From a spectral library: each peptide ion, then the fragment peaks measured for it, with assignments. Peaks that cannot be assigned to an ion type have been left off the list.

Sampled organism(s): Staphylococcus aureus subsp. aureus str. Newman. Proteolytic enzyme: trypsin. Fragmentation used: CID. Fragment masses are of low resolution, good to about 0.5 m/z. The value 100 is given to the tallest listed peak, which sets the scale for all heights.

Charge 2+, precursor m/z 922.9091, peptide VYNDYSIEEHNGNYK
1) 481.32=10.5 [y4]
2) 595.35=18.2 [y5]
3) 655.38=11.9 [b5]
4) 677.36=23.6 [y11++]
5) 725.87=12.2 [y12-H2O++]
6) 732.46=46.9 [y6]
7) 734.93=17.4 [y12++]
8) 783.06=15.6 [y13-H2O++]
9) 792.06=71.2 [y13++]
10) 843.43=10.6 [y7-H2O]
11) 861.42=63.1 [y7]
12) 873.69=52.0 [y14++]
13) 990.56=100.0 [y8]
14) 991.59=11.3 [y8 isotope]
15) 1103.65=41.1 [y9]
16) 1173.71=19.1 [y10-NH3]
17) 1190.62=87.3 [y10]
18) 1191.67=17.1 [y10 isotope]
19) 1250.72=20.5 [b10]
20) 1336.78=14.4 [y11-NH3 or a11]
21) 1353.72=22.6 [y11]
22) 1468.91=10.8 [y12]
ID confidence: very strong